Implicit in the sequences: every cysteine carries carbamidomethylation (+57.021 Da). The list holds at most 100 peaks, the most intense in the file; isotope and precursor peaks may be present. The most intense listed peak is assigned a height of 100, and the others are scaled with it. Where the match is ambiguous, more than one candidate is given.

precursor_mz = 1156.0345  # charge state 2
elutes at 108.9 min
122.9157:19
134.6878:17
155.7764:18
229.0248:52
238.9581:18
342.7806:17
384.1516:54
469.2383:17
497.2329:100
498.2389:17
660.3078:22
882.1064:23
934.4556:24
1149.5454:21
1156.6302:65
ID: [-17.0265]-QSANLYCTLEVDSFGYFVSK
Match confidence: uncertain, 60%
Observed mass: 2310.054 Da
Fragment matches: 384.15 b4, 469.24 a5, 497.23 b5, 498.24 b5 isotope, 660.31 b6, 934.46 y8

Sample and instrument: The biological source of the sample is Homo sapiens. Sample conditions: material: frontal cortex; clinical group: Alzheimer's disease. Proteins were digested with trypsin. The instrument was Orbitrap Eclipse, and the fragmentation method was HCD.